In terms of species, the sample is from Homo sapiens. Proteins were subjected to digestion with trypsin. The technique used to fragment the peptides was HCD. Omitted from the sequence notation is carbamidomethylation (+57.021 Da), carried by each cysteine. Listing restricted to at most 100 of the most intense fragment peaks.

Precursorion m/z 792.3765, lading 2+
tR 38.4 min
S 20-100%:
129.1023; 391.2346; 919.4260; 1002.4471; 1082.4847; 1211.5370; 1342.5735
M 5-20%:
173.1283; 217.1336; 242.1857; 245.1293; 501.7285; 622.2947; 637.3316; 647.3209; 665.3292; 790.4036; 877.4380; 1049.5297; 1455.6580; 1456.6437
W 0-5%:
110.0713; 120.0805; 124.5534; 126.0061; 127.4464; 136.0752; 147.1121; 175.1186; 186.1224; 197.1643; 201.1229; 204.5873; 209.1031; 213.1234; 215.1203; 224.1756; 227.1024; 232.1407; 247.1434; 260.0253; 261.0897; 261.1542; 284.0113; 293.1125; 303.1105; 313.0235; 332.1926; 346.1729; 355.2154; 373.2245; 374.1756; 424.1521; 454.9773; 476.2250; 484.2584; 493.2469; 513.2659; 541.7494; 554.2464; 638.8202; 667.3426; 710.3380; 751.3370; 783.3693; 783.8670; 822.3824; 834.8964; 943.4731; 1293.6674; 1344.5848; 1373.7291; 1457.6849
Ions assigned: 175.1186 -> y1, 493.2469 -> y4, 622.2947 -> y5, 751.3370 -> y6, 822.3824 -> y7, 919.4260 -> y8, 1082.4847 -> y9, 541.7494 -> y9^2+, 1211.5370 -> y10, 1342.5735 -> y11, 1455.6580 -> y12, 242.1857 -> b2, 373.2245 -> b3, 665.3292 -> b5, 476.2250 -> y4-NH3, 224.1756 -> b2-H2O, 355.2154 -> b3-H2O, 484.2584 -> b4-H2O, 647.3209 -> b5-H2O, 783.3693 -> prec-H2O^2+, 783.8670 -> prec-NH3^2+, 245.1293 -> LM internal, 261.0897 -> ME internal, 293.1125 -> EY internal, 374.1756 -> LME internal, 424.1521 -> MEY internal, 120.0805 -> Imm-F, 136.0752 -> Imm-Y
Ranking:
#1 KLMEYPAEENGFR - 99%
Mods: none | Molecular formula: C70H106N18O22S | Calculated mass: 1582.7450 Da | Error: -4.1 ppm | Backbone bonds with an ion: 10 of 12 | From protein: Autophagy protein 5 (ATG5, Q9H1Y0) | Species: Homo sapiens | Measured neutral mass: 1582.738 Da | Residues the ladder does not order: N10-F12